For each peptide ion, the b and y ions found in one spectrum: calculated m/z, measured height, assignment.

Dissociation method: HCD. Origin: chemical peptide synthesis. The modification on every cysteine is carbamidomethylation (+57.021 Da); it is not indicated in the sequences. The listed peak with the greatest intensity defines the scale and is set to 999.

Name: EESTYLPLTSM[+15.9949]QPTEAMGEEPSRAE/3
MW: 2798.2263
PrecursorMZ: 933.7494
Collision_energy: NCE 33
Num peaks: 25
148.060 29 y1
219.098 32 y2
259.092 173 b2
280.145 26 y5(2+)
346.124 33 b3
375.199 48 y3
447.172 21 b4
462.231 53 y4
559.283 790 y5
610.235 91 b5
688.326 280 y6
702.309 145 y13(2+)
723.320 98 b6
817.369 154 y7
820.372 27 b7
874.390 926 y8
1005.431 456 y9
1034.504 36 b9
1076.468 382 y10
1095.506 398 y20(2+)
1205.510 182 y11
1306.558 119 y12
1396.630 27 b12
1403.611 999 y13
1531.669 107 y14

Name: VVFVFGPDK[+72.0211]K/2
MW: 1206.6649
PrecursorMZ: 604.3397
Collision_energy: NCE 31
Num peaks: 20
147.113 46 y1
199.144 859 b2
308.669 2 y5(2+)
346.213 653 b3
347.229 551 y2
382.203 79 y6(2+)
431.737 11 y7(2+)
445.281 90 b4
462.256 40 y3
505.271 13 y8(2+)
559.309 320 y4
592.349 7 b5
616.330 698 y5
649.371 4 b6
763.398 999 y6
861.451 2 b8
862.467 298 y7
1009.535 574 y8
1061.567 1 b9
1108.604 50 y9

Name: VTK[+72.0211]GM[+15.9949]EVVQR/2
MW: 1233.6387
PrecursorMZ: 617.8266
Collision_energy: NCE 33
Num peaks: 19
175.119 274 y1
201.123 115 b2
303.178 206 y2
389.200 6 y6(2+)
401.239 24 b3
402.246 266 y3
458.261 46 b4
501.314 162 y4
517.769 317 y8(2+)
568.292 160 y9(2+)
605.296 24 b5
630.357 213 y5
734.339 38 b6
777.392 152 y6
833.407 48 b7
834.414 999 y7
1034.530 647 y8
1060.534 54 b9
1135.578 69 y9

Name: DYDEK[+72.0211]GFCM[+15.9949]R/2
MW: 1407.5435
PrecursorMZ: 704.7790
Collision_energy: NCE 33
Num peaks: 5
175.119 999 y1
279.098 306 b2
394.124 360 b3
565.734 104 y8(2+)
686.275 215 y5

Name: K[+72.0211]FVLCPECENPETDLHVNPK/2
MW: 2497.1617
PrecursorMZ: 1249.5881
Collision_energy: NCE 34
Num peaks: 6
147.113 134 y1
348.192 434 b2
447.260 999 b3
594.336 164 y5
1149.590 209 y10
1263.633 171 y11